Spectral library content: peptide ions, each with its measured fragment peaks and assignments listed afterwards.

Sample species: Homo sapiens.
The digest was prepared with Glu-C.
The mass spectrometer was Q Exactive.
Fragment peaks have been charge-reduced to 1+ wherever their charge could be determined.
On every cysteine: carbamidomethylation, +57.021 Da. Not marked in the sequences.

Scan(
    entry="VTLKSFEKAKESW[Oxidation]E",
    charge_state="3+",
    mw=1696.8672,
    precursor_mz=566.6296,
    mz_array=np.array([120.0810, 128.1071, 129.1024, 130.0500, 130.0652, 148.0604, 173.1286, 175.0865, 183.1129, 185.0712, 187.1442, 200.1397, 201.1236, 207.1132, 240.1343, 242.1862, 290.1143, 296.1964, 332.1241, 492.2448, 694.3010, 765.3414, 802.4089, 893.4376, 1022.4840, 1109.5266, 1219.6086, 1237.6249, 1238.5726, 1243.7026, 1256.5781, 1348.7538, 1366.6624, 1384.6748, 1433.7421, 1451.7542, 1479.7450, 1497.7570, 1580.7942, 1598.8054]),
    intensity_array=np.array([45, 159, 1000, 102, 51, 201, 268, 68, 68, 36, 145, 39, 152, 42, 44, 99, 49, 50, 344, 41, 44, 99, 43, 70, 44, 58, 36, 83, 38, 36, 136, 36, 70, 159, 99, 98, 37, 129, 67, 145]),
    ion=["imm(F)", "", "", "y1-H2O", "", "y1", "a2", "", "b2-H2O", "", "", "internal KA", "b2", "", "", "internal LK", "internal SW[Oxidation]", "b3-H2O", "y2-H2O", "internal KSFE", "y5", "y6", "", "y7", "y8", "", "", "", "y10-H2O", "b11-H2O", "y10", "b12", "y11-H2O", "y11", "", "", "y12-H2O", "y12", "y13-H2O", "y13"]
)
Reliability: strong